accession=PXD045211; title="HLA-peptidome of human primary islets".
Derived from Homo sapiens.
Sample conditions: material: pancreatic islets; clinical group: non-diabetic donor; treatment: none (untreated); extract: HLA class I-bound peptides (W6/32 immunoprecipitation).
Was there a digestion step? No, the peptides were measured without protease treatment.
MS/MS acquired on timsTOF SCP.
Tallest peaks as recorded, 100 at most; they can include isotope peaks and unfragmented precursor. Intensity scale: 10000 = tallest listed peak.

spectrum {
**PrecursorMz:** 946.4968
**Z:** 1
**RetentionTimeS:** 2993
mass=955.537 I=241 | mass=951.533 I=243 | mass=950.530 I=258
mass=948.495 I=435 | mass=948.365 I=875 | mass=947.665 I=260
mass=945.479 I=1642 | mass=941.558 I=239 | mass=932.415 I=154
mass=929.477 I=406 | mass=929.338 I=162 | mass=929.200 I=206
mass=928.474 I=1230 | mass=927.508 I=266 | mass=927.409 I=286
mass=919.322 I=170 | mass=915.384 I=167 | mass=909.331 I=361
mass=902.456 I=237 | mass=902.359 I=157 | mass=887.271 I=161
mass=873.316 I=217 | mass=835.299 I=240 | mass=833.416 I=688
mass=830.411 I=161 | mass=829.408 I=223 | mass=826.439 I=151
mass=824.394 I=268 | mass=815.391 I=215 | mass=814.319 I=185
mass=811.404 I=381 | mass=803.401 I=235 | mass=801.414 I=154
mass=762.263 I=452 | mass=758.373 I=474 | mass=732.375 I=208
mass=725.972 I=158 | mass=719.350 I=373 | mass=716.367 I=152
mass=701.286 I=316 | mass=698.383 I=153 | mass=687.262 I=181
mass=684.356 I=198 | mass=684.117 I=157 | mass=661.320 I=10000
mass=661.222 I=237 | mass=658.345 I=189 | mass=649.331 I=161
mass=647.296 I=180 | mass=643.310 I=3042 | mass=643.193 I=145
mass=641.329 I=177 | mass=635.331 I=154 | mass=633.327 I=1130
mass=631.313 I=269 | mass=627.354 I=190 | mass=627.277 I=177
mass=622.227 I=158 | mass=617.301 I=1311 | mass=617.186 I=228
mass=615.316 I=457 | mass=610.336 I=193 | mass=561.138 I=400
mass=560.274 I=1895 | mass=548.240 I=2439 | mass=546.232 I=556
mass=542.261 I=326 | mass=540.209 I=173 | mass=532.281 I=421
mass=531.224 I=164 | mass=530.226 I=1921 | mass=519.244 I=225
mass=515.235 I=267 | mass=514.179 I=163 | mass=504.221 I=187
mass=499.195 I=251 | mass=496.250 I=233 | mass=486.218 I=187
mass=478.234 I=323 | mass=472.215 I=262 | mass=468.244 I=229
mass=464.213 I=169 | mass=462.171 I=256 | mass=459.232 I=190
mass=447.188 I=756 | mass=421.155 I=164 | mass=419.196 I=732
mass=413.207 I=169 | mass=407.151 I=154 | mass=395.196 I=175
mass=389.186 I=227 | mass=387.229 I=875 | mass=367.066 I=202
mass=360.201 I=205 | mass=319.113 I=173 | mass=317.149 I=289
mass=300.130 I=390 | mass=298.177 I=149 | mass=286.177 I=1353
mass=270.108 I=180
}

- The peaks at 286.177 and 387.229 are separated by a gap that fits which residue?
  The gap amounts to 101.052; the matching residue is threonine (T) at residue mass 101.048.

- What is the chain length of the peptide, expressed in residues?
  Its length is 9 residues.

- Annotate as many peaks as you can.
  286.177 [y3]; 387.229 [y4]; 649.331 [y6]; 833.416 [y8]; 298.177 [b3]; 413.207 [b4]; 560.274 [b5]; 661.320 [b6]; 758.373 [b7]; 829.408 [b8]; 631.313 [y6-H2O]; 815.391 [y8-H2O]; 395.196 [b4-H2O]; 542.261 [b5-H2O]; 643.310 [b6-H2O]; 811.404 [b8-H2O]; 532.281 [a5]; 633.327 [a6]; 801.414 [a8]; 928.474 [prec-H2O]; 447.188 [internal PSDF]; 548.240 [internal PSDFT]; 830.411 [b8+i]; 929.477 [prec-H2O+i]

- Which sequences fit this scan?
  LPSDFTPAV (prob. 99%)